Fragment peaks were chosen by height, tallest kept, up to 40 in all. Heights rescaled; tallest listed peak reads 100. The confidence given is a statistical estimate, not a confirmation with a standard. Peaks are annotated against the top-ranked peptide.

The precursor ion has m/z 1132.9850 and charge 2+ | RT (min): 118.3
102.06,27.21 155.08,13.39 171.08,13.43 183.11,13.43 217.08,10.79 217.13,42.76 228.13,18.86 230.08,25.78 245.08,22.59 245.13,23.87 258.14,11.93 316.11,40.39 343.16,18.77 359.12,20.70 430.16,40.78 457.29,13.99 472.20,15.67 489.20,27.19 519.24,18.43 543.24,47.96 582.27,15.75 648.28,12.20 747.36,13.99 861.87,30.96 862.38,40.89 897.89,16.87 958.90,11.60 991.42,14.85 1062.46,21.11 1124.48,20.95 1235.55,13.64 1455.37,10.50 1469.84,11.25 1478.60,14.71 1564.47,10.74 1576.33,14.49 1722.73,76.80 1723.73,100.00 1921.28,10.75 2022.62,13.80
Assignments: y4 = 519.24, y5 +E = 648.28, y6 +V = 747.36, y7 +D = 862.38, y8 +E = 991.42, y9 +A = 1062.46, y13 = 1478.60, y15 +PF = 1722.73, y15(2+) = 861.87, b2 +IN = 228.13, b3 +D = 343.16, b4 +E = 472.20, b5 +A = 543.24, y2-H2O = 258.14, prec-NH3(2+) = 1124.48, int. DE-CO = 217.08, int. PF-CO = 217.13, int. ND = 230.08, int. DE = 245.08, int. PF = 245.13, int. DEA = 316.11, int. NDE = 359.12, int. NDEA = 430.16, int. PFED = 489.20, immonium E = 102.06, y15+i = 1723.73
Putative peptide: INDEAPFEDATAEDVENEEK
How sure: confident
Modified residues: none
Molecular formula: C94H141N23O42
Precursor error: -2.2 ppm
From protein: Bm5950, isoform a (Bm5950, A0A0J9XPZ5)
Location: 649-668
Neutral mass: 2263.955 Da

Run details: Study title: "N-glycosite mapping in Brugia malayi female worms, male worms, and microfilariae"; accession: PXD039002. Species sampled: Brugia malayi. Protease: trypsin. The data come from Q Exactive.